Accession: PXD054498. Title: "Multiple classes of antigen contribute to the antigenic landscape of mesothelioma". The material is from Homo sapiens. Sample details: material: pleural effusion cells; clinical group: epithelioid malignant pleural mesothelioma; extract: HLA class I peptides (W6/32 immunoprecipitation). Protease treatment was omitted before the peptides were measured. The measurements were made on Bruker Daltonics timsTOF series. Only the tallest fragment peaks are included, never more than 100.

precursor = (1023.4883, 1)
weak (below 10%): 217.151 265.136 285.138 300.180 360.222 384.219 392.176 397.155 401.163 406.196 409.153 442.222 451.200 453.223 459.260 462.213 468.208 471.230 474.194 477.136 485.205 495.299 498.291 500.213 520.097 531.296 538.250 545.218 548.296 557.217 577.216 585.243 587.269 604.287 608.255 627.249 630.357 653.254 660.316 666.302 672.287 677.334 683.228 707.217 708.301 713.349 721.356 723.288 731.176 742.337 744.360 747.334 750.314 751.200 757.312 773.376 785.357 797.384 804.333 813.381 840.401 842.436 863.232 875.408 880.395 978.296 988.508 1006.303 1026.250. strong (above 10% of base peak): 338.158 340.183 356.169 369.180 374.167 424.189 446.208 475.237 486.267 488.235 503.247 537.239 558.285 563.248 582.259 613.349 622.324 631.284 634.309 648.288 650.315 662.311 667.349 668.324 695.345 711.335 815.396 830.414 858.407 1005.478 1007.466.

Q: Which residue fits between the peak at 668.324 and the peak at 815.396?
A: Gap: 147.072 | Match: phenylalanine (F) | Residue mass: 147.068

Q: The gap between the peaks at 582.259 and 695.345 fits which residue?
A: Between the peaks lies a gap of 113.086, matching leucine or isoleucine (L/I), for which the residue mass is 113.084.

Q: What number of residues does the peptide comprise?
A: It has 8 residues.

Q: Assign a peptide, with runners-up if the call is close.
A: HAFPELYF [0.99]

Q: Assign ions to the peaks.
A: 340.18 int(PEL) | 356.17 b3 | 374.17 int(FPE) | 406.20 int(ELY) | 442.22 y3 | 453.22 b4 | 503.25 int(PELY) | 582.26 b5 | 650.32 y5-H2O | 667.35 a6 | 668.32 y5 | 677.33 b6-H2O | 695.35 b6 | 797.38 y6-H2O | 815.40 y6 | 830.41 a7 | 840.40 b7-H2O | 858.41 b7 | 1005.48 parent-H2O

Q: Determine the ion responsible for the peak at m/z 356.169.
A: The m/z 356.169 peak is b3, meaning the first 3 residues (HAF), charge 1+.

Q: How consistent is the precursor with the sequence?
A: The error is -5.0 ppm, given a calculated m/z of 1023.4934.

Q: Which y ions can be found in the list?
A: y3, y5 and y6.

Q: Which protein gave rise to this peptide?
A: Translocating chain-associated membrane protein 1-like 1 (TRAM1L1, Q8N609), residues 178 to 185 (shared; other genes: 1).